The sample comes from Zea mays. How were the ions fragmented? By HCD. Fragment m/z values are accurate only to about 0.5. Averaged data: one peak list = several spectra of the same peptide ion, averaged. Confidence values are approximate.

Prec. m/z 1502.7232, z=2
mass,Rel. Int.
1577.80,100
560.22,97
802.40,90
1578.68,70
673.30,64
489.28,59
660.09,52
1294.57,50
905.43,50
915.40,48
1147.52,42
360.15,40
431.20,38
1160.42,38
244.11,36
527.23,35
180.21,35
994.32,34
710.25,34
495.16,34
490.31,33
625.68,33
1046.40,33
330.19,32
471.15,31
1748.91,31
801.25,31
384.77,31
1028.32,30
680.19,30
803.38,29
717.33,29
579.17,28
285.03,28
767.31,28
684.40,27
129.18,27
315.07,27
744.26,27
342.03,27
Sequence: LM[+15.9949]N[+0.9840]GNNTGPINLGNPGEFTMLELAENVK - weak, 40%; else LM[+15.9949]NGNNTGPIN[+0.9840]LGNPGEFTMLELAENVK - very weak, 20%; else LM[+15.9949]NGN[+0.9840]NTGPINLGNPGEFTMLELAENVK - very weak, 10%; else LM[+15.9949]NGNN[+0.9840]TGPINLGNPGEFTMLELAENVK - very weak, 10%
Peak identities, assuming the first:
342.03 → y3-H2O
360.15 → y3
471.15 → y4-H2O
489.28 → y4
560.22 → y5
673.30 → y6
744.26 → b7-H2O
801.25 → b8-H2O
802.40 → y7
803.38 → y7 13C
915.40 → y8
1046.40 → y9
1147.52 → y10
1294.57 → y11
1577.80 → y14
1578.68 → y14 13C
1748.91 → y16